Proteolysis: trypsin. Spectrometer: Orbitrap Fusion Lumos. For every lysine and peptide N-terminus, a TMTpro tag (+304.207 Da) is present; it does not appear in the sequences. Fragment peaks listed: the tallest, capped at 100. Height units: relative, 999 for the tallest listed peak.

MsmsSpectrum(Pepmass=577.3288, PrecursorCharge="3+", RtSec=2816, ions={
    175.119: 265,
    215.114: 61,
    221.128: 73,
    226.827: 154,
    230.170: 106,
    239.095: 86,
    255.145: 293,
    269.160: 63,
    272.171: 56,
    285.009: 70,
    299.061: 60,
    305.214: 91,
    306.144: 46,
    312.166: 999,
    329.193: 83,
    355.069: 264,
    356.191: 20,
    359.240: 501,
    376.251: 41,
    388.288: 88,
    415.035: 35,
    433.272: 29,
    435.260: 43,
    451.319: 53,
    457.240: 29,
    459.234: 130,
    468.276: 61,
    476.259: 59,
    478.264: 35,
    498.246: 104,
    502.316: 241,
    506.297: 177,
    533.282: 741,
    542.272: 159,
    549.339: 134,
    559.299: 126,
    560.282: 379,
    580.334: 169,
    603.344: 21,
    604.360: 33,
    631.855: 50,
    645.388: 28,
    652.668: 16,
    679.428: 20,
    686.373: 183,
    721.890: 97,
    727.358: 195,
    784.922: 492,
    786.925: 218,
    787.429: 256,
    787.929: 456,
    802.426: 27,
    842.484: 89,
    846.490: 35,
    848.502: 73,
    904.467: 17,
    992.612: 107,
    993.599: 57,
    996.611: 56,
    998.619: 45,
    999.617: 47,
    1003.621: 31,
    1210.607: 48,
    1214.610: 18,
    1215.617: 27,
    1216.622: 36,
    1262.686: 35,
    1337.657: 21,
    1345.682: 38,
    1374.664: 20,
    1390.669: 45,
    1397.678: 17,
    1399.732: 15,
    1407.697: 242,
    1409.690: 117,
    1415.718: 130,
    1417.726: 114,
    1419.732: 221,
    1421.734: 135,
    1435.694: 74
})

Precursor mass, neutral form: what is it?
Result 1728.965 Da; calc: (m/z − 1.00728) × 3.

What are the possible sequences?
YGSDKPDALR
Est. probability: 99%

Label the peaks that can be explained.
175.119: y1
305.214: whole tag
359.240: y3
457.240: y4-NH3
468.276: b1
502.316: y6²⁺
580.334: b5²⁺
603.344: y8²⁺
631.855: y9²⁺
686.373: b7²⁺
721.890: b8²⁺
727.358: b4
1003.621: y6

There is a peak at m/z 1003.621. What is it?
Ion y6 is the peak at m/z 1003.621: the last 6 residues (KPDALR), charge 1+.

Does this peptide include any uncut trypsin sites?
It has none.

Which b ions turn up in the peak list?
b1, b4, b5, b7 and b8.